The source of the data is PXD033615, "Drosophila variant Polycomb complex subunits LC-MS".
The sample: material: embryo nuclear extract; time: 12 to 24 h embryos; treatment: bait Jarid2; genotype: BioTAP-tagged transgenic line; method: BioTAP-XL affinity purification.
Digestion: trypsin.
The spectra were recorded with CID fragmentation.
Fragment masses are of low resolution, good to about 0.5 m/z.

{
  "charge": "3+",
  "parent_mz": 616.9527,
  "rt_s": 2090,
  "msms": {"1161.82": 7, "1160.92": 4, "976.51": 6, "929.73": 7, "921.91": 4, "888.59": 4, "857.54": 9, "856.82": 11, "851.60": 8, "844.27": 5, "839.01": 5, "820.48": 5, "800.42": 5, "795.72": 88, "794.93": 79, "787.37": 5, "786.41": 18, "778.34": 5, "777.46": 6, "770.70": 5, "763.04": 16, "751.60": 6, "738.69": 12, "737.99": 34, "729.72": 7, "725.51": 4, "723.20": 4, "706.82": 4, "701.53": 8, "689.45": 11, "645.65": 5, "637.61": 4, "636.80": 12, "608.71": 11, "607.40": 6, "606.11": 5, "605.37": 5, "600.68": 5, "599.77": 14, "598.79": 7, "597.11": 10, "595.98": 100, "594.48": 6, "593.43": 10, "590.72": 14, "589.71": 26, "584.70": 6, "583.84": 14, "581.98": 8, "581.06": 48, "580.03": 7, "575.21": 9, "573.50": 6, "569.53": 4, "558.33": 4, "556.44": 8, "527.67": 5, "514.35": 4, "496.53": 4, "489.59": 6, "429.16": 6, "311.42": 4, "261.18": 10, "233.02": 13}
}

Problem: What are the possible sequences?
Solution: M(ox)INGQEPSVM(ox)HPWYK (confidence 99%)

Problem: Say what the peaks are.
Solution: 233.02 is a2; 261.18 is b2; 581.06 is y9^2; 593.43 is y4; 645.65 is y10^2; 689.45 is b6; 737.99 is y12^2; 770.70 is b13^2; 786.41 is b7; 787.37 is b7 isotope; 794.93 is y13^2; 851.60 is y14^2; 976.51 is y7

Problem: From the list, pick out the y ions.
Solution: y4, y7, y9, y10, y12, y13 and y14.